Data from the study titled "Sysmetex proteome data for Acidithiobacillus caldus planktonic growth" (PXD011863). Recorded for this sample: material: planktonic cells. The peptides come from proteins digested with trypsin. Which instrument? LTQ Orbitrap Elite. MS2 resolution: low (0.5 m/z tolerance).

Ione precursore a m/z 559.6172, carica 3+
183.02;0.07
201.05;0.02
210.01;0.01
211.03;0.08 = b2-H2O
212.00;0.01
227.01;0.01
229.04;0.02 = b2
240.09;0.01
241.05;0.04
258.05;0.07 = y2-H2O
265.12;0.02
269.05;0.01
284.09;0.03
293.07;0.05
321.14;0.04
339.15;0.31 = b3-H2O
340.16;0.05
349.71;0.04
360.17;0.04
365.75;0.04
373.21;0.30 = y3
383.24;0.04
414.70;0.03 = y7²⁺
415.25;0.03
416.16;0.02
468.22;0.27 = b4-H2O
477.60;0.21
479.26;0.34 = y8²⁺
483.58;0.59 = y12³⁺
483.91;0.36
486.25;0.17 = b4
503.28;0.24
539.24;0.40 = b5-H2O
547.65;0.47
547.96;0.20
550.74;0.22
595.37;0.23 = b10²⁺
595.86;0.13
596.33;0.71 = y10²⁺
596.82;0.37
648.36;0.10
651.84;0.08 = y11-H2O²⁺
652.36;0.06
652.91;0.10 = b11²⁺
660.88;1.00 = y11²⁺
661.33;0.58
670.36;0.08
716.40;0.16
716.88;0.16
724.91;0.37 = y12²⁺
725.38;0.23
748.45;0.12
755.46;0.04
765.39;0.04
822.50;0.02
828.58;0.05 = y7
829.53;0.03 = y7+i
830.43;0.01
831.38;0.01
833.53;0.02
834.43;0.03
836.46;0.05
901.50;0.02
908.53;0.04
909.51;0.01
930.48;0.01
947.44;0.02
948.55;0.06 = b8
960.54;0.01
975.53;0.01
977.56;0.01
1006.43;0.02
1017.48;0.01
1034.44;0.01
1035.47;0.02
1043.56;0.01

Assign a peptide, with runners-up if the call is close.
EVQEAYEVLKDPEK
ID confidence: 0.99
Could also be: n/a

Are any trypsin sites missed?
Yes: after K10 (1 in all).

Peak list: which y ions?
y3, y7, y8, y10, y11 and y12.